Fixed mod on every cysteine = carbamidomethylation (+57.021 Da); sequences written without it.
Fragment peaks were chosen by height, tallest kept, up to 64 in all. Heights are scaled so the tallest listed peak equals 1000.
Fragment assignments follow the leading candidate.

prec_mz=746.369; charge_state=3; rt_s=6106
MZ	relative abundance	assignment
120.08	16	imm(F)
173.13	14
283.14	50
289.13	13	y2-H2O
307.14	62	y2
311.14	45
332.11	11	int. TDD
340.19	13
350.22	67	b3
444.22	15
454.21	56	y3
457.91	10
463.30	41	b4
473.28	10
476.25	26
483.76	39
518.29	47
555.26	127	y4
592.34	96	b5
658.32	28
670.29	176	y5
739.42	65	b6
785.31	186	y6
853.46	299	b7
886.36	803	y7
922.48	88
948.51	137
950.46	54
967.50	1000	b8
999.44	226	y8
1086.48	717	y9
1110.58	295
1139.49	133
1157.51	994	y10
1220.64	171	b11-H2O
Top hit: VIHLQ(+0.98)FNNIASITDDTFCK
Reliability: 0.98
Elemental formula: C99H153N25O32S; Calculated mass: 2236.0834 Da; Explained intensity: 84%; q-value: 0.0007; Organism: Homo sapiens; Residues whose order the peaks leave open: V1-H3, C18-K19

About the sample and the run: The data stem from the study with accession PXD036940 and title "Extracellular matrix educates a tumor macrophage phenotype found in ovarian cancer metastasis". Organism: Homo sapiens. Experimental condition: clinical group: ovarian cancer metastasis; extract: ECM enrichment, urea solubilization, trypsin digest. Digestion was done with trypsin. Measurements were performed with Q Exactive as the instrument.